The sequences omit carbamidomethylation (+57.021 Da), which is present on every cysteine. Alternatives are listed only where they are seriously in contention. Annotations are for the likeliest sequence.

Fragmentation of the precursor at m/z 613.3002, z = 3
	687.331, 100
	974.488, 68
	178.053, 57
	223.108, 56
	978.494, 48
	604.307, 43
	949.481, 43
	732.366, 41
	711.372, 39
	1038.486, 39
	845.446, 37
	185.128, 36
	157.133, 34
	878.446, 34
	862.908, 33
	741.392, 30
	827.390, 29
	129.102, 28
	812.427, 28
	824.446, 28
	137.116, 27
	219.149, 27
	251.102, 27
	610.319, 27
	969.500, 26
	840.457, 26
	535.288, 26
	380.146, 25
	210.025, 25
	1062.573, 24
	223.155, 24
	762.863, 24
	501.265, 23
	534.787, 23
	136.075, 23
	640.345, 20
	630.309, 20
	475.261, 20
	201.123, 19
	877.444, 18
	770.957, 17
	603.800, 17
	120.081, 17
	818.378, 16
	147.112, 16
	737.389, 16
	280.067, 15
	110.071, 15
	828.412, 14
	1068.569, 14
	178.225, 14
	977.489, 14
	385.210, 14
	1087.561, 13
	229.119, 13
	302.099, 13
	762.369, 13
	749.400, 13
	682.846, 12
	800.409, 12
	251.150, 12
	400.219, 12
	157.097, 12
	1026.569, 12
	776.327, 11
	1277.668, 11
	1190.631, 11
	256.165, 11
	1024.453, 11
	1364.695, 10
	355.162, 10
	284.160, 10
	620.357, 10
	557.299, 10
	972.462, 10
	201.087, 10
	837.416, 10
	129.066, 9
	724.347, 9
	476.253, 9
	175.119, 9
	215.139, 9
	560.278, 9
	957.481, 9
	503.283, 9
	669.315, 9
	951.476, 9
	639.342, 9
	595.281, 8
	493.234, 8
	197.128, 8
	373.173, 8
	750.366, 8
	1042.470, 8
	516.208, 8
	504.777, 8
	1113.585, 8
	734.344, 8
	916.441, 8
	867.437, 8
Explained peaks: 620.357 is y5, 749.400 is y6, 878.446 is y7, 949.481 is y8, 1062.573 is y9, 1190.631 is y10, 1277.668 is y11, 639.342 is y11 2+, 1364.695 is y12, 682.846 is y12 2+, 762.863 is y13 2+, 827.390 is y14 2+, 862.908 is y15 2+, 185.128 is b2, 776.327 is b7, 137.116 is y1-H2O, 732.366 is y6-NH3, 818.378 is y14-H2O 2+, 157.133 is a2, 400.219 is int SQLA
Proposed sequence: IAECSSQLAEEEEK(+8.01)AK(+8.01)
Confidence in the match: 0.99
Also possible: none close
Modifications: a heavy SILAC label on K14 and a heavy SILAC label on K16 | Elemental formula: C62[13C]12H124N16[15N]4O31S | Calculated monoisotopic mass: 1836.8746 Da | Backbone bonds with an ion: 11 of 15 | Protein: Myosin-10 (MYH10, P35580) | Location: 1008-1023

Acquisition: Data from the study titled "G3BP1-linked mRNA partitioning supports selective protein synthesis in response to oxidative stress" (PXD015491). The sample was sourced from Homo sapiens. Recorded for this sample: strain: PC-3; material: cells; extract: streptavidin pull-down of APEX-biotinylated proteins; silac mix: light empty-vector APEX control and heavy APEX-G3BP1. Peptides were generated by digestion with trypsin. MS instrument: Orbitrap Fusion Lumos | fragmentation: HCD.